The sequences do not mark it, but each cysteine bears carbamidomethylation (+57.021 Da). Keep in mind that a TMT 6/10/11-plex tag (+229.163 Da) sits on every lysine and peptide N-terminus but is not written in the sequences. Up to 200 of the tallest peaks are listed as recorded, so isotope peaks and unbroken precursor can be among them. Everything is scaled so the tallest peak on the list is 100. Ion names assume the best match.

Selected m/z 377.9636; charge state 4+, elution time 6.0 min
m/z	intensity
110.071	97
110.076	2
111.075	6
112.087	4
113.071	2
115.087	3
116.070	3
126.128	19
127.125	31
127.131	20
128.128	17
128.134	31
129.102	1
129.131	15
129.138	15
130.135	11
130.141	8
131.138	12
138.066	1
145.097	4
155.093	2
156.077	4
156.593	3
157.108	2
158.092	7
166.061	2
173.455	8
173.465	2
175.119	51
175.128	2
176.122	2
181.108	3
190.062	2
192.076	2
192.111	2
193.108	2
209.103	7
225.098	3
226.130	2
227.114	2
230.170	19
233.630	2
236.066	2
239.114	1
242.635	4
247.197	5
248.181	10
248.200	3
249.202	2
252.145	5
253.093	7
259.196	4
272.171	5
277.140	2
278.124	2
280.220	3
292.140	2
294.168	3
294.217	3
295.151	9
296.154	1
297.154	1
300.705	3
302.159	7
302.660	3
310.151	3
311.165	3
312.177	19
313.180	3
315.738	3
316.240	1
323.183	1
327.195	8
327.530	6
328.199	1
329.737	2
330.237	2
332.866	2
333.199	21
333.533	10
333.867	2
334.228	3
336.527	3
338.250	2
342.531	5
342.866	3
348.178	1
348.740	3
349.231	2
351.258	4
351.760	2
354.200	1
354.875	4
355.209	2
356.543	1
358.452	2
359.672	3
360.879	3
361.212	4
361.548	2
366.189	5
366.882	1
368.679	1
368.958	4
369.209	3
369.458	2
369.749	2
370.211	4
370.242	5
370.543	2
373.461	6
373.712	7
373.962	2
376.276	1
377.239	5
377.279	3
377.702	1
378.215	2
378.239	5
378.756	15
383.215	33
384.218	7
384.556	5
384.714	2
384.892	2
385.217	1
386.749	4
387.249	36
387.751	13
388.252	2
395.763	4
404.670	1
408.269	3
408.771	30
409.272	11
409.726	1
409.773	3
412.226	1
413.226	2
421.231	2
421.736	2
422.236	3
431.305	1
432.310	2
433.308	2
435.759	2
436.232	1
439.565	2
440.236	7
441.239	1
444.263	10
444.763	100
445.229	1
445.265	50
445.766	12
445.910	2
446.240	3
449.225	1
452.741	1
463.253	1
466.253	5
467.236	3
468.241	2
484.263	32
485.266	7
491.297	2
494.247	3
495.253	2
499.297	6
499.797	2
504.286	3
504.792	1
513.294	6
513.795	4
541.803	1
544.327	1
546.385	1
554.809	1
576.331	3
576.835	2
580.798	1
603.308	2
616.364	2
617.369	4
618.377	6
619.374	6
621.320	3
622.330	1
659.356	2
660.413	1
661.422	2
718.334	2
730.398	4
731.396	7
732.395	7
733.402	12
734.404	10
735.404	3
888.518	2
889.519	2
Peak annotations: y1 = 175.119, y2 = 312.177, y2^2+ = 156.593, y3 = 383.215, y3^2+ = 192.111, y4 = 484.263, y4^2+ = 242.635, y5 = 621.320, y5^2+ = 311.165, y6^2+ = 368.679, b1^2+ = 294.217, b2^2+ = 329.737, b3^2+ = 387.249, b4 = 888.518, b4^2+ = 444.763, b5^2+ = 513.294, b5^3+ = 342.531, y1-H2O = 157.108, y1-NH3 = 158.092, y2-H2O = 294.168, y2-NH3 = 295.151, y3-NH3 = 366.189, y4-H2O = 466.253, y4-NH3 = 467.236, y4-H2O^2+ = 233.630, y5-H2O = 603.308, y5-H2O^2+ = 302.159, y6-H2O = 718.334, y6-H2O^2+ = 359.672, b4-H2O^2+ = 435.759, b5-H2O^2+ = 504.286, b6-H2O^2+ = 554.809, b8-NH3^2+ = 659.356, parent-H2O^4+ = 373.461, internal AH-CO = 181.108, internal AH = 209.103, internal N[Deamidated]H-CO = 225.098, internal HT = 239.114, internal N[Deamidated]H = 253.093, internal HTA-H2O = 292.140, internal HTA = 310.151, imm(H) = 110.071, imm(R-NH3) = 112.087, tag ion = 230.170, reporter ion = 126.128, reporter ion = 127.125, reporter ion = 127.131, reporter ion = 128.128, reporter ion = 128.134, reporter ion = 129.131, reporter ion = 129.138, reporter ion = 130.135, reporter ion = 130.141, reporter ion = 131.138, imm(H) iso1 = 111.075, y1 iso1 = 176.122, y2-NH3 iso1 = 296.154, y5-H2O^2+ iso1 = 302.660, y2 iso1 = 313.180, b2^2+ iso1 = 330.237, b5^3+ iso1 = 342.866, parent-H2O^4+ iso1 = 373.712, parent-H2O^4+ iso2 = 373.962, y3 iso1 = 384.218, b3^2+ iso1 = 387.751, b3^2+ iso2 = 388.252, b4^2+ iso1 = 445.265, b4^2+ iso2 = 445.766, y4-NH3 iso1 = 468.241, y4 iso1 = 485.266, b5-H2O^2+ iso1 = 504.792, b5^2+ iso1 = 513.795, b4 iso1 = 889.519
Match: KADN[Deamidated]HTAHR - 99%
PTMs: deamidation on N4
Formula: C58[13C]8H107N19[15N]2O19
Intensity explained: 65%
Bonds covered: 8 of 8
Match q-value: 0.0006
Source protein: Testis-specific expressed protein 55 (TEX55, Q96M34)
Protein positions: 42-50
Neutral mass: 1507.825 Da
Residues whose order the peaks leave open: none

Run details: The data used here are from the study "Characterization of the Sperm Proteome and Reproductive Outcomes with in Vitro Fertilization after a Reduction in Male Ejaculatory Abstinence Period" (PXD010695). The sample originates from Homo sapiens. Sample details: material: sperm from semen; clinical group: normal. The peptides result from digestion with trypsin. Measured on Orbitrap Fusion (HCD).